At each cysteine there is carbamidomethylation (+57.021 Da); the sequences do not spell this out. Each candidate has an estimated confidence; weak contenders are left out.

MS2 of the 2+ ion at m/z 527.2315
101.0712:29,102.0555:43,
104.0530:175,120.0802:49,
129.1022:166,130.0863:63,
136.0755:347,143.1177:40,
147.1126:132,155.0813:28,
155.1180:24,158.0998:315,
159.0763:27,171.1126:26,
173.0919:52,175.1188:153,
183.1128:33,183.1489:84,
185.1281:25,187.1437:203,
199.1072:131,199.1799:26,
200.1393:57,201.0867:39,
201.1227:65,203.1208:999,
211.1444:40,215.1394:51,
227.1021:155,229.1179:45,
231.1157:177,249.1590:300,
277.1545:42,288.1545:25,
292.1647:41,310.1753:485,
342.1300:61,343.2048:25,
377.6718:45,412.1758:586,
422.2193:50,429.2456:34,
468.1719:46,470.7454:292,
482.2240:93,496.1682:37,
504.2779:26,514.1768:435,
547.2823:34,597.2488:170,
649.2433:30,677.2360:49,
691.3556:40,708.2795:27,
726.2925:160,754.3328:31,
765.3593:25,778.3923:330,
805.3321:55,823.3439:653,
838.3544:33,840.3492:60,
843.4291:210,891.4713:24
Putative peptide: MVPEDGDYK 99%
PTMs: none
Elemental formula: C45H68N10O17S
Precursor mass error: -0.0 ppm
Explained intensity: 62%
Cleavages seen: 6 of 8
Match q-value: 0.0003
Precursor neutral mass: 1052.448 Da
Stretches of unproven order: M1-V2, G6-D7
Ions assigned: Imm-E 102.0555 | Imm-M 104.0530 | y(1)-H2O 129.1022 | y(1)-NH3 130.0863 | Imm-Y 136.0755 | y(1) 147.1126 | internal-PE-CO 199.1072 | a(2) 203.1208 | internal-PE 227.1021 | b(2) 231.1157 | y(2)-H2O 292.1647 | y(2) 310.1753 | internal-PED 342.1300 | y(7) 2+ 412.1758 | y(4) 482.2240 | internal-PEDGD 514.1768 | y(5) 597.2488 | internal-PEDGDY 677.2360 | y(6)-H2O 708.2795 | y(6) 726.2925 | y(7)-H2O 805.3321 | y(7) 823.3439

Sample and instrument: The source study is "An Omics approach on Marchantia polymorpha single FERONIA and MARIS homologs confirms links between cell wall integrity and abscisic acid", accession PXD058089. Organism: Marchantia polymorpha. Sample conditions: run type: fraction series; material: thallus with rhizoids; pooled conditions: Tak-1, Tak-2, Mpfer-1, Mpmri-1; extract: strong cation exchange fractionation; fraction: SCX fraction 5. Protease for the digest: trypsin. Mass spectrometer: Q Exactive Plus. Fragmentation method: HCD.